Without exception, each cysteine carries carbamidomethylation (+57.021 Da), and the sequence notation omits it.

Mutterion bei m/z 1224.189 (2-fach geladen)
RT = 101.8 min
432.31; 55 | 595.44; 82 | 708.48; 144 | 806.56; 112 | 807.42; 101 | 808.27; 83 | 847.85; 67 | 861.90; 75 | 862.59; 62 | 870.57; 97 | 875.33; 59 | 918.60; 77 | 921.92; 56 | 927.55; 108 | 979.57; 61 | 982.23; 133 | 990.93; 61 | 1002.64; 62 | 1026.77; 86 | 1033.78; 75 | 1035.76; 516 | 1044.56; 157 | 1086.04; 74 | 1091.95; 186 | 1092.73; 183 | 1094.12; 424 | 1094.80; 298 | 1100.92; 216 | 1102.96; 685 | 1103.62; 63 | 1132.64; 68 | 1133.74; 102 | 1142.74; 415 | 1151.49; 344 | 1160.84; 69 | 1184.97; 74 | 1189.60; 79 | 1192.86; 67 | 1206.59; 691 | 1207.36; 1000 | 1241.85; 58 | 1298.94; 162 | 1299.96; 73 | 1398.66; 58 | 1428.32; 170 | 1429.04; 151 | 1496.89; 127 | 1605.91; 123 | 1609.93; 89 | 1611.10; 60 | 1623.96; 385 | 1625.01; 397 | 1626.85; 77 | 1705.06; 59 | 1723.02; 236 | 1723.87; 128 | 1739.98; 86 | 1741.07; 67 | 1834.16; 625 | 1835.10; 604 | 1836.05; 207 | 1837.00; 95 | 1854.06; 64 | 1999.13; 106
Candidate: QDQNKPLPVEHQVLIIYALTK 0.99
Modifications: none | Monoisotopic mass: 2446.3584 Da | Backbone bonds with an ion: 10 of 20 | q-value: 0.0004 | Protein: ATP synthase subunit alpha (atpA, A6QIU9) | Neutral mass: 2446.363 Da
Ions assigned: {"432.31": "y4", "595.44": "y5 +Y", "708.48": "y6 +I", "1033.78": "y9 +VLI", "1298.94": "y11 +HQ", "1623.96": "y14 +PVE", "1834.16": "y16 +PL", "1102.96": "y19^2 +QNK", "1626.85": "b14", "1739.98": "b15 +I", "870.57": "b15^2", "1100.92": "b19^2", "1605.91": "y14-H2O", "806.56": "b7-H2O", "1002.64": "b9-H2O", "1132.64": "b10-NH3", "1496.89": "b13-NH3", "1609.93": "b14-NH3", "1723.02": "b15-NH3", "1999.13": "b17-NH3", "1151.49": "b20^2 or y20-H2O^2", "1299.96": "y11+i", "1611.10": "b14-NH3+i", "1625.01": "y14+i", "1723.87": "b15-NH3+i", "1741.07": "b15+i", "1835.10": "y16+i"}

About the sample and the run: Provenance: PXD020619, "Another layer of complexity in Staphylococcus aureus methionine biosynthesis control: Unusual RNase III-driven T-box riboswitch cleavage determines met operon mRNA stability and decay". The sample comes from Staphylococcus aureus subsp. aureus str. Newman. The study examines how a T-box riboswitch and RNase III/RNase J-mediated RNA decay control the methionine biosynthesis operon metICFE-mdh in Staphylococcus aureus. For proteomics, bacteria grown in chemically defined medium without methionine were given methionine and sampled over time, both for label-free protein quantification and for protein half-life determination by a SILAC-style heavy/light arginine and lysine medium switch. Conditions of this sample: strain: Newman; material: cells; medium: chemically defined medium without methionine; treatment: methionine addition after methionine deprivation; dose: 10 mM methionine; time: 240 min after methionine addition; method: Orbitrap Elite, label-free. Peptides were generated by digestion with trypsin. MS/MS fragmentation: CID. MS2 resolution: low (0.5 m/z tolerance).